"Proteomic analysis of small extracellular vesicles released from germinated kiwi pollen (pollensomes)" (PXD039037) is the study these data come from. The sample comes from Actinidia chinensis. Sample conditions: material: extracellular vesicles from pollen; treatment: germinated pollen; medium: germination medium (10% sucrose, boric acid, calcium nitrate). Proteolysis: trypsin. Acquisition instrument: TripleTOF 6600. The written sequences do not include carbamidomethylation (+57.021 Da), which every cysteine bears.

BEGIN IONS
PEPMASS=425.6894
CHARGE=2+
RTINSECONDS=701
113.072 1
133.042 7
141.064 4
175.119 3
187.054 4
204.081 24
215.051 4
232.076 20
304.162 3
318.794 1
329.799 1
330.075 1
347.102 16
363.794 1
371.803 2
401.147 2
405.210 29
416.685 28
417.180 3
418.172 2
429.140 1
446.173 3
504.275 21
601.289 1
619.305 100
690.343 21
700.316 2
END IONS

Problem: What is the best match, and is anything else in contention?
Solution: {"CADVTER": "99%"}

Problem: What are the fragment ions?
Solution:
  133.042 a1
  175.119 y1
  204.081 a2
  232.076 b2
  304.162 y2
  347.102 b3
  405.210 y3
  416.685 precursor-H2O²⁺
  417.180 precursor-NH3²⁺
  446.173 b4
  504.275 y4
  601.289 y5-H2O
  619.305 y5
  690.343 y6

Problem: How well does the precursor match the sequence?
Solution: Calculated m/z: 425.6898; error: -1.0 ppm.